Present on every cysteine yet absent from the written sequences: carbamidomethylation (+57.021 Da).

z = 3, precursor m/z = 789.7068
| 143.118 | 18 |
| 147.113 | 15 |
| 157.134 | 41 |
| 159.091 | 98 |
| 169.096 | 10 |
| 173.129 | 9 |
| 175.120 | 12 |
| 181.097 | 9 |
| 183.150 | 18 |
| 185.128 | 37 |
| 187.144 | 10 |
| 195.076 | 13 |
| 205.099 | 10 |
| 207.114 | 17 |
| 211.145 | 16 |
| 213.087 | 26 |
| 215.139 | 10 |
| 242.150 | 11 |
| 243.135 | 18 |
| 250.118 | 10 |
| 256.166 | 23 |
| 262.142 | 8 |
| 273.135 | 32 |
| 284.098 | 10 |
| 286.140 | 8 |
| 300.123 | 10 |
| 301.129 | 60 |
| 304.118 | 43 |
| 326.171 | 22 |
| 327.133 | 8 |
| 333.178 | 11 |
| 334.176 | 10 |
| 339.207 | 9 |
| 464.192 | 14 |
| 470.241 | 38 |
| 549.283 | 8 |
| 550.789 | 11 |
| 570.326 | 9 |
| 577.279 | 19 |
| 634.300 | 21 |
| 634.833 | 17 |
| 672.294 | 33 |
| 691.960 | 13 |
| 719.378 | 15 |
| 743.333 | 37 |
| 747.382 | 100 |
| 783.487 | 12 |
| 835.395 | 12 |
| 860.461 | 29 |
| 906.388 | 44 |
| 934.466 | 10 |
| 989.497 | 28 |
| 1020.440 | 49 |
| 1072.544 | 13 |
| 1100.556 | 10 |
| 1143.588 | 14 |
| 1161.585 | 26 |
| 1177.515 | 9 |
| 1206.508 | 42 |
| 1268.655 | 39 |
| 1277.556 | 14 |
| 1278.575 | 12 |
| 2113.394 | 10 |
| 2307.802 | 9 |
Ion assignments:
* 147.113 = y1
* 159.091 = imm(W)
* 215.139 = int(IE-CO)
* 243.135 = int(IE)
* 273.135 = a2
* 301.129 = b2
* 327.133 = int(YY)
* 333.178 = y3
* 334.176 = int(YIG)
* 464.192 = b3
* 470.241 = y4
* 549.283 = a4
* 577.279 = b4
* 634.300 = b5
* 672.294 = y6
* 743.333 = y7
* 747.382 = b6
* 860.461 = b7
* 906.388 = y8
* 989.497 = b8
* 1020.440 = y9
* 1072.544 = b9-H2O
* 1143.588 = b10-H2O
* 1161.585 = b10
* 1206.508 = y10
* 1277.556 = y11
Candidate: HYYIGIIETAWNYASDHGEK
P(correct): 0.99
Molecular formula: C109H151N27O33 | Theoretical neutral mass: 2366.0968 Da | Intensity explained: 57% | Bond coverage: 16 of 19 | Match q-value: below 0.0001 | Species: Bos taurus | Residues the ladder does not order: H1-Y2, S15-D16, G18-E19

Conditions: The sample under study is from Bos taurus. Sample details: material: anterior pituitary; time: 21 weeks of age. Digestion enzyme: trypsin. Peptides were fragmented with HCD and the spectra were recorded on Q Exactive HF.